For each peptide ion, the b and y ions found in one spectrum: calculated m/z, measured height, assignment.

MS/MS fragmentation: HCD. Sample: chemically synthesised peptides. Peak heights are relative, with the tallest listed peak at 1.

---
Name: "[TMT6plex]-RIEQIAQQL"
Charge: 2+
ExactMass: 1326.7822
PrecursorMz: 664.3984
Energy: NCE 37
Mz: [132.1019, 260.1605, 378.7319, 386.2713, 388.2191, 435.2740, 459.2562, 470.7925, 499.3554, 534.8218, 598.8511, 628.3979, 756.4565, 869.5406, 940.5778, 1068.6364]
intensity: [0.12, 0.19, 0.44, 0.14, 0.03, 0.46, 0.02, 0.70, 0.03, 1.00, 0.43, 0.20, 0.21, 0.17, 0.32, 0.22]
assignment: ["y1", "y2", "b4^2", "b1", "y3", "b5^2", "y4", "b6^2", "b2", "b7^2", "b8^2", "b3", "b4", "b5", "b6", "b7"]

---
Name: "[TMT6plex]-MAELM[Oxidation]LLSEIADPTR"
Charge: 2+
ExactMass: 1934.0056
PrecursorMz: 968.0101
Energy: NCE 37
Mz: [175.1190, 276.1666, 361.2107, 373.2194, 432.2478, 559.2834, 561.2904, 672.3675, 674.3745, 801.4101, 821.4099, 888.4421, 934.4940, 1001.5262, 1047.5780, 1114.6102, 1562.8008]
intensity: [0.16, 0.01, 0.12, 1.00, 0.09, 0.01, 0.22, 0.04, 0.14, 0.02, 0.04, 0.03, 0.03, 0.03, 0.02, 0.03, 0.01]
assignment: ["y1", "y2", "b1", "y3", "b2", "y5", "b3", "y6", "b4", "y7", "b5", "y8", "b6", "y9", "b7", "y10", "b12"]

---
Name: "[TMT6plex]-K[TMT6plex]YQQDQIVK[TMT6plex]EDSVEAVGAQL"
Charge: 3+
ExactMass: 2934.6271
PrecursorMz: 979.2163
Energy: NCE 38
Mz: [132.1019, 260.1605, 294.2177, 331.1976, 375.7494, 388.2191, 439.7787, 487.2875, 503.8079, 561.3214, 587.4281, 625.3507, 681.8927, 731.4269, 787.4354, 878.5500, 910.0559, 965.5201, 974.5771, 1006.6086, 1032.0907, 1075.6067, 1121.6355, 1125.1409, 1189.6621, 1225.1807, 1249.6941, 1274.7150, 1303.2257, 1362.7782, 1461.8466]
intensity: [0.11, 0.20, 0.07, 0.03, 0.05, 0.03, 0.13, 0.04, 0.09, 1.00, 0.33, 0.53, 0.27, 0.13, 0.08, 0.11, 0.20, 0.03, 0.16, 0.07, 0.60, 0.29, 0.31, 0.16, 0.43, 0.32, 0.11, 0.08, 0.09, 0.08, 0.04]
assignment: ["y1", "y2", "b1^2", "y3", "b2^2", "y4", "b3^2", "y5", "b4^2", "b5^2", "b1", "b6^2", "b7^2", "b8^2", "y13^2", "b3", "b9^2", "y16^2", "b10^2", "b4", "b11^2", "b12^2", "b5", "b13^2", "b14^2", "b15^2", "b6", "b16^2", "b17^2", "b7", "b8"]

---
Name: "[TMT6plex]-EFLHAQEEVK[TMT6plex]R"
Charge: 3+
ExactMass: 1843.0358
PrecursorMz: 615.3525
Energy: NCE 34
Mz: [175.1190, 266.6920, 316.2263, 359.2128, 378.7157, 380.7476, 414.2343, 445.2689, 478.2636, 506.2812, 509.2982, 532.3768, 542.7849, 544.8167, 607.3062, 613.3462, 619.3653, 656.8404, 669.8882, 743.4224, 756.4242, 760.4879, 827.4613, 835.4693, 889.5305, 1017.5891, 1084.5625, 1088.6261, 1213.6051, 1225.6851]
intensity: [0.72, 0.04, 0.41, 0.51, 0.69, 0.61, 0.27, 0.05, 0.31, 0.37, 0.14, 0.06, 0.20, 0.33, 0.37, 0.69, 1.00, 0.05, 0.31, 0.62, 0.28, 0.07, 0.21, 0.56, 0.09, 0.10, 0.09, 0.18, 0.08, 0.06]
assignment: ["y1", "y2^2", "y3^2", "b1", "b4^2", "y4^2", "b5^2", "y5^2", "b6^2", "b2", "y6^2", "y2", "b7^2", "y7^2", "b8^2", "y8^2", "b3", "b9^2", "y9^2", "y10^2", "b4", "y4", "b5", "b10^2", "y5", "y6", "b7", "y7", "b8", "y8"]

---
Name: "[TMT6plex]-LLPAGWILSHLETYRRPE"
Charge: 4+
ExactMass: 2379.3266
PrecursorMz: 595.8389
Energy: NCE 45
Mz: [245.1132, 343.2543, 401.2143, 411.2169, 456.3383, 532.2802, 553.3911, 600.8096, 624.4282, 644.3256, 681.4497, 700.8677, 757.4097, 867.5290, 914.4786]
intensity: [0.07, 0.53, 0.05, 0.05, 1.00, 0.07, 0.04, 0.09, 0.17, 0.24, 0.49, 0.31, 0.14, 0.09, 0.04]
assignment: ["y2", "b1", "y3", "y6^2", "b2", "y8^2", "b3", "y9^2", "b4", "y10^2", "b5", "y11^2", "y12^2", "b6", "y15^2"]

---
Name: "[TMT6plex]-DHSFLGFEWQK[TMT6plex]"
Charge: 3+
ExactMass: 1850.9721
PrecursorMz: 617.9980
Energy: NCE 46
Mz: [241.6317, 285.1477, 345.1971, 358.6819, 376.2757, 415.2239, 443.7346, 482.2561, 504.3343, 569.2881, 690.4136, 716.3565, 819.4562, 829.4406, 886.4620, 1023.5461, 1033.5304]
intensity: [0.65, 0.68, 0.79, 0.19, 1.00, 0.06, 0.08, 0.86, 0.64, 1.00, 0.26, 0.46, 0.07, 0.12, 0.20, 0.03, 0.02]
assignment: ["b2^2", "b3^2", "b1", "b4^2", "y1", "b5^2", "b6^2", "b2", "y2", "b3", "y3", "b4", "y4", "b5", "b6", "y6", "b7"]